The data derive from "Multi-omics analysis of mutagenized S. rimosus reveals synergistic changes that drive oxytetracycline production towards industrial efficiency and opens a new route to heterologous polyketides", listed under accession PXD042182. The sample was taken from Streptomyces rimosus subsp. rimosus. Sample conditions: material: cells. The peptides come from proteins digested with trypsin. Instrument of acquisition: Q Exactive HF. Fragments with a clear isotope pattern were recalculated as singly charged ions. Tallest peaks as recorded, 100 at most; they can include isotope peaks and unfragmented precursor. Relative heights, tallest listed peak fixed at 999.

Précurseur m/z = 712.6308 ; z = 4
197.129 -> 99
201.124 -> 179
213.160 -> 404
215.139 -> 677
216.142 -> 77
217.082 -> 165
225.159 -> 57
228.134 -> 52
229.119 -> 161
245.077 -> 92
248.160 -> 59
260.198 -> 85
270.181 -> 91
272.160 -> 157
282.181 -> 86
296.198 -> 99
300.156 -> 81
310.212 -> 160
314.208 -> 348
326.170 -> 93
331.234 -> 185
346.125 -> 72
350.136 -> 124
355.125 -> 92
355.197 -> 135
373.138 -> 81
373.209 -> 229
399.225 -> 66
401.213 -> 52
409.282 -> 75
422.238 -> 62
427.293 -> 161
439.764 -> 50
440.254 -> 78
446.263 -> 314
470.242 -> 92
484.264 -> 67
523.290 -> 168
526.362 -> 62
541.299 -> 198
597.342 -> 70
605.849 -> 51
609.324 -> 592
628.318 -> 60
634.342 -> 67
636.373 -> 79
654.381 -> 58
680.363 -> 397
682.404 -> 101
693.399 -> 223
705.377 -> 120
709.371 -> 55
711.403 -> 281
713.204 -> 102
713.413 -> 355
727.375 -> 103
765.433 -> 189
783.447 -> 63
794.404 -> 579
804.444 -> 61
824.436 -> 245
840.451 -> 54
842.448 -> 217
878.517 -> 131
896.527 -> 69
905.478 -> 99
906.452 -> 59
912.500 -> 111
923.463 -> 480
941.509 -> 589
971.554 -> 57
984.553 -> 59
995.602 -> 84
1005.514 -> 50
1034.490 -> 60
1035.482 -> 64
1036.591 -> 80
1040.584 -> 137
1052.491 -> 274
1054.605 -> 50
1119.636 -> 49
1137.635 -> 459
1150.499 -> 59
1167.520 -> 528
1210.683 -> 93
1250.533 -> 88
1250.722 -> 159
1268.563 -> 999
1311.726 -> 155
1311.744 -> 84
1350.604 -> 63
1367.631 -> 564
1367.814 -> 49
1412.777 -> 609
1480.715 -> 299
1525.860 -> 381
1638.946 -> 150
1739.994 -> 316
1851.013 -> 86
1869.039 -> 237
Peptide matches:
- TIGTPAIGMVLTLVIVTDEENAYDALK [0.99]
Modified residues: none; Error: -1.6 ppm; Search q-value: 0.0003; Measured neutral mass: 2846.494 Da
Assigned peaks:
  260.198 y2
  331.234 y3
  446.263 y4
  609.324 y5
  680.363 y6
  794.404 y7
  1052.491 y9
  1167.520 y10
  1268.563 y11
  1367.631 y12
  1480.715 y13
  215.139 b2
  272.160 b3
  373.209 b4
  541.299 b6
  654.381 b7
  842.448 b9
  941.509 b10
  1054.605 b11
  1367.814 b14
  314.208 y3-NH3
  1034.490 y9-H2O
  1150.499 y10-NH3
  1350.604 y12-NH3
  197.129 b2-H2O
  355.197 b4-H2O
  523.290 b6-H2O
  636.373 b7-H2O
  693.399 b8-H2O
  824.436 b9-H2O
  1036.591 b11-H2O
  1137.635 b12-H2O
  1250.722 b13-H2O
  201.124 VT internal
  213.160 VL internal
  217.082 TD internal
  245.077 DE internal
  282.181 PAI internal
  300.156 DAL internal
  346.125 TDE internal
  350.136 AYD internal
  355.125 EEN-H2O internal
  373.138 EEN internal
  427.293 VLTL internal
  470.242 PAIGM internal
  216.142 b2+i